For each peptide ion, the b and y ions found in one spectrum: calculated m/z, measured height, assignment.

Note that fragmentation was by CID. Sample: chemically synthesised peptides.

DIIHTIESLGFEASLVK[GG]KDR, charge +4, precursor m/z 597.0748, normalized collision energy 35
  [229.118,20] (b2)
  [411.721,20] (b7++)
  [436.769,50] (y6++)
  [455.237,80] (b8++)
  [480.285,30] (y7++)
  [492.944,40] (y12+++)
  [511.779,30] (b9++)
  [515.804,70] (y8++)
  [521.954,50] (y13+++)
  [540.290,60] (b10++)
  [580.309,110] (b5)
  [653.859,190] (y10++)
  [682.370,999] (y11++)
  [693.393,20] (b6)
  [713.864,140] (b13++)
  [719.727,460] (y18+++)
  [738.912,20] (y12++)
  [782.428,50] (y13++)
  [813.922,20] (b15++)
  [822.436,30] (b7)
  [846.949,30] (y14++)
  [909.468,50] (b8)
  [1079.573,10] (b10)

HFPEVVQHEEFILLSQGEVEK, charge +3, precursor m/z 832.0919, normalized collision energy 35
  [285.135,128] (b2)
  [375.224,42] (y3)
  [501.777,21] (y9++)
  [504.266,42] (y4)
  [552.267,85] (b9++)
  [561.288,128] (y5)
  [616.788,42] (b10++)
  [631.853,42] (y11++)
  [689.346,85] (y6)
  [690.323,340] (b11++)
  [709.367,42] (b6)
  [746.865,914] (b12++)
  [760.896,64] (y13++)
  [776.378,340] (y7)
  [803.407,553] (b13++)
  [837.425,21] (b7)
  [859.949,340] (b14++)
  [889.463,234] (y8)
  [893.455,64] (y15++)
  [903.465,128] (b15++)
  [942.989,42] (y16++)
  [967.494,128] (b16++)
  [974.484,42] (b8)
  [992.523,42] (y17++)
  [996.005,85] (b17++)
  [1002.547,191] (y9)
  [1057.044,21] (y18++)
  [1060.526,170] (b18++)
  [1103.527,21] (b9)
  [1105.571,999] (y19++)
  [1110.060,106] (b19++)
  [1115.631,128] (y10)
  [1174.582,170] (b20++)
  [1179.105,149] (y20++)
  [1262.699,64] (y11)
  [1391.742,42] (y12)

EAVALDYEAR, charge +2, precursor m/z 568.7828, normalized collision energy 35
  [175.119,70] (y1)
  [201.087,90] (b2)
  [246.156,120] (y2)
  [300.155,110] (b3)
  [327.148,10] (y5++)
  [371.193,50] (b4)
  [375.199,140] (y3)
  [383.690,20] (y6++)
  [419.209,40] (y7++)
  [468.743,200] (y8++)
  [484.277,160] (b5)
  [504.261,40] (y9++)
  [538.262,310] (y4)
  [599.304,40] (b6)
  [653.289,999] (y5)
  [762.367,30] (b7)
  [766.373,440] (y6)
  [837.410,490] (y7)
  [891.409,30] (b8)
  [936.479,110] (y8)
  [962.447,50] (b9)

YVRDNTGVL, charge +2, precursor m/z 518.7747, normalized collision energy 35
  [231.170,79] (y2)
  [263.139,105] (b2)
  [389.239,53] (y4)
  [403.693,184] (b7++)
  [419.240,53] (b3)
  [453.227,999] (b8++)
  [648.310,53] (b5)
  [749.358,105] (b6)
  [774.410,210] (y7)
  [806.379,368] (b7)
  [905.448,500] (b8)

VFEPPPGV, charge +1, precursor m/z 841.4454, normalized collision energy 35
  [272.160,50] (y3)
  [369.213,170] (y4)
  [466.266,999] (y5)
  [570.292,10] (b5)
  [595.309,20] (y6)
  [724.366,30] (b7)

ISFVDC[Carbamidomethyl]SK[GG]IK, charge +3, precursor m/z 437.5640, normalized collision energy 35
  [147.113,40] (y1)
  [201.123,150] (b2)
  [251.671,10] (y3++)
  [260.197,80] (y2)
  [295.187,20] (y4++)
  [348.192,20] (b3)
  [375.202,130] (y5++)
  [447.260,30] (b4)
  [482.250,120] (y7++)
  [502.335,80] (y3)
  [526.247,40] (b8++)
  [555.784,999] (y8++)
  [562.287,80] (b5)
  [582.790,40] (b9++)
  [589.367,130] (y4)
  [599.300,699] (y9++)
  [722.318,10] (b6)
  [749.397,20] (y5)
  [864.424,50] (y6)
  [1051.488,10] (b8)

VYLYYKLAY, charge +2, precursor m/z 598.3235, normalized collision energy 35
  [182.081,120] (y1)
  [253.118,60] (y2)
  [263.139,529] (b2)
  [329.184,20] (y5++)
  [366.202,20] (y3)
  [376.223,250] (b3)
  [467.258,80] (y7++)
  [472.268,10] (b7++)
  [494.297,150] (y4)
  [507.787,120] (b8++)
  [539.286,150] (b4)
  [548.789,40] (y8++)
  [657.361,390] (y5)
  [702.350,90] (b5)
  [820.424,709] (y6)
  [830.445,30] (b6)
  [933.508,999] (y7)
  [943.529,100] (b7)
  [1014.566,440] (b8)
  [1096.571,30] (y8)

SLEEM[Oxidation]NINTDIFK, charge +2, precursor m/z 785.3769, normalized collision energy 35
  [294.181,230] (y2)
  [330.166,50] (b3)
  [407.265,120] (y3)
  [459.209,60] (b4)
  [482.759,10] (y8++)
  [522.292,230] (y4)
  [556.276,40] (y9++)
  [606.244,90] (b5)
  [620.798,100] (y10++)
  [623.340,200] (y5)
  [685.319,310] (y11++)
  [720.287,180] (b6)
  [737.383,999] (y6)
  [741.861,40] (y12++)
  [833.371,360] (b7)
  [850.467,230] (y7)
  [947.414,100] (b8)
  [964.510,350] (y8)
  [1048.462,130] (b9)
  [1111.545,320] (y9)
  [1163.489,80] (b10)
  [1240.588,270] (y10)
  [1276.573,190] (b11)
  [1369.630,80] (y11)
  [1423.641,120] (b12)

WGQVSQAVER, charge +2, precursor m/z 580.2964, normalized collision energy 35
  [175.119,50] (y1)
  [244.108,50] (b2)
  [304.162,250] (y2)
  [372.167,340] (b3)
  [403.230,230] (y3)
  [458.746,140] (y8++)
  [471.235,270] (b4)
  [474.267,360] (y4)
  [487.257,10] (y9++)
  [558.267,110] (b5)
  [602.326,250] (y5)
  [686.326,50] (b6)
  [689.358,999] (y6)
  [757.363,50] (b7)
  [788.426,649] (y7)
  [856.431,80] (b8)
  [916.485,130] (y8)
  [973.506,170] (y9)
  [985.474,60] (b9)